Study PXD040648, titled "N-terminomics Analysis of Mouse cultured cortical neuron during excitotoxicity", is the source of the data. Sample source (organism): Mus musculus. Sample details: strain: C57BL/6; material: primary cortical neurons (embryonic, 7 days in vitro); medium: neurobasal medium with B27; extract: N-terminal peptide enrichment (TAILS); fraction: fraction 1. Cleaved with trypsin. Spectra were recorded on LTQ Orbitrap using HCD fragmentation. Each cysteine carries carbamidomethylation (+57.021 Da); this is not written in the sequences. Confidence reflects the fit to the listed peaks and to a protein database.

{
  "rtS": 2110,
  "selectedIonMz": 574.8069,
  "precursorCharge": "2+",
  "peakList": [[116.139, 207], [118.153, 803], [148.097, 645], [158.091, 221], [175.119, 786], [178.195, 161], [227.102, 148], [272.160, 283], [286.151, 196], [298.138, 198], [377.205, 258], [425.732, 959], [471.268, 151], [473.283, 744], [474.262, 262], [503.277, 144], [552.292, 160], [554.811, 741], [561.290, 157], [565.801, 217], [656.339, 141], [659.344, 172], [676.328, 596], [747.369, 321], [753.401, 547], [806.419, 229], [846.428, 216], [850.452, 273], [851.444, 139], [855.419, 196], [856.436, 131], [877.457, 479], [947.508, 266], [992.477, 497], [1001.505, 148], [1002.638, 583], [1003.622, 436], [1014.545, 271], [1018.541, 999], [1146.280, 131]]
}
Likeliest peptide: [Dimethyl]-KDAFADAVQR (0.65) or K[Dimethyl]DAFADAVQR (0.25)
The fragments leave the site open.
Protein match: Far upstream element-binding protein 2 (Khsrp, Q3U0V1)
Protein positions: 72-81
Protein's organism: Mus musculus
Measured neutral mass: 1147.599 Da
Fragment matches (top candidate): y1-NH3 = 158.091, y1 = 175.119, b2 = 272.160, y2-NH3 = 286.151, y4 = 473.283, parent-H2O++ = 565.801, y6 = 659.344, b6 = 676.328, b7 = 747.369, y7 = 806.419, b8 = 846.428, y8 = 877.457, y9 = 992.477